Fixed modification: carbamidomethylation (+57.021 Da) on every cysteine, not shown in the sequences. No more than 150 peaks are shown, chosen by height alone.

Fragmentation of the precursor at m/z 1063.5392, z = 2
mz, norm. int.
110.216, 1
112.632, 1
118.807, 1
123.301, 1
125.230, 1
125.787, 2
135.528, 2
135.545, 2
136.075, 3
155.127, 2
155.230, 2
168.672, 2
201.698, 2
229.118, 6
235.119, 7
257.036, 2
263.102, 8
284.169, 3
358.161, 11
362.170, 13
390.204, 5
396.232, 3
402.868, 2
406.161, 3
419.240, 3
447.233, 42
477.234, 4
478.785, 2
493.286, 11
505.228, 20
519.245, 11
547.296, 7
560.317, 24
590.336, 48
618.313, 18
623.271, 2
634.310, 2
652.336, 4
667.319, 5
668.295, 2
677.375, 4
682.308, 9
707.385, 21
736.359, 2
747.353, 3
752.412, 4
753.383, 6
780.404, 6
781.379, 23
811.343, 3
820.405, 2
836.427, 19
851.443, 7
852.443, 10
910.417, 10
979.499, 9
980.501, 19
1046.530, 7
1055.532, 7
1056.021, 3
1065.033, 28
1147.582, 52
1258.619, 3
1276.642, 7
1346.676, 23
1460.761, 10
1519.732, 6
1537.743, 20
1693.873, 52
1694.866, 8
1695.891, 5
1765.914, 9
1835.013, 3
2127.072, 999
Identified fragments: y1 155.13, y4 396.23, y5 493.29, y6 590.34, y7 677.38, y12 1147.58, y14 1346.68, y17 1693.87, b2 263.10, b3 362.17, b6 667.32, b7 780.40, b8 851.44, b9 979.50, y13-NH3 1258.62, a7 752.41, y17 M+1 1694.87
Candidate: DFVAPHLAQPTGSQSPPPGSK[Label:13C(6)15N(2)]
How sure: 90%
Formula: C88[13C]6H144N24[15N]2O30
Matched intensity: 15%
Organism: Homo sapiens
Precursor neutral mass: 2125.064 Da
Order not fixed by the main ion series: D1-F2, P5-H6, P10-Q14, P18-S20

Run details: The specimen is from Homo sapiens. The sample: strain: Jurkat T cells with heavy-labelled Raji B cells; material: PD-1-OST affinity-purified complexes from cell lysate; extract: Strep-Tactin affinity purification. enzyme=trypsin. Instrument of acquisition: Orbitrap Fusion Lumos. These are deconvoluted peaks, so an ion of higher charge, the precursor included, can appear at its 1+ m/z.